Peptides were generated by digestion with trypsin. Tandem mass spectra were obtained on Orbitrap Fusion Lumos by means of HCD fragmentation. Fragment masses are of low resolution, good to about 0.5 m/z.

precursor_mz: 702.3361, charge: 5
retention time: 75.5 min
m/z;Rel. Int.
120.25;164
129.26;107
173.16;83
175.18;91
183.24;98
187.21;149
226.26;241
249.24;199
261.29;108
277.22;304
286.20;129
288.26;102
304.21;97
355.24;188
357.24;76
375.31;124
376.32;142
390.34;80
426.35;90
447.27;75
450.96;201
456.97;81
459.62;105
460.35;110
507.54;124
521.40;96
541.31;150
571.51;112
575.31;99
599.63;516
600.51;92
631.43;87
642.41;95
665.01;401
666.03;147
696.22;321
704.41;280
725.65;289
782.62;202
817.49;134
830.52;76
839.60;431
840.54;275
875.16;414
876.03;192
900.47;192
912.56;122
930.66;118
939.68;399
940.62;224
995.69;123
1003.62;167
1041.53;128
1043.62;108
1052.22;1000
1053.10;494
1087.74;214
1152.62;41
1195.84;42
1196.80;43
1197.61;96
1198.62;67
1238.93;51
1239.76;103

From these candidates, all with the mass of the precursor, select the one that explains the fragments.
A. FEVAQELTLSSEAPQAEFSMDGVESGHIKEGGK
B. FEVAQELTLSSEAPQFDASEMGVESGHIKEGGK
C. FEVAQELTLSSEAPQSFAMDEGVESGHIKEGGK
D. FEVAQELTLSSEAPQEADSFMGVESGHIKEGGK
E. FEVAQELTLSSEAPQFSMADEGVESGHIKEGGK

Option D: FEVAQELTLSSEAPQEADSFMGVESGHIKEGGK. Ion types: b and y; matched: 24 for A, 24 for B, 23 for C, 26 for D and 23 for E.

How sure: 99%
Assigned peaks:
mz,ion
261.29,y(3)
390.34,y(4)
631.43,y(6)
912.56,y(9)
456.97,y(9)++
1041.53,y(10)
521.40,y(10)++
1197.61,y(12)
599.63,y(12)++
665.01,y(13)++
839.60,y(16)++
875.16,y(17)++
939.68,y(18)++
1003.62,y(19)++
1052.22,y(20)++
1087.74,y(21)++
725.65,y(21)+++
1195.84,y(23)++
1238.93,y(24)++
277.22,b(2)
376.32,b(3)
447.27,b(4)
575.31,b(5)
704.41,b(6)
817.49,b(7)
830.52,y(16)-H2O++
930.66,y(18)-H2O++
900.47,b(8)-H2O
249.24,a(2)
1198.62,y(12) isotope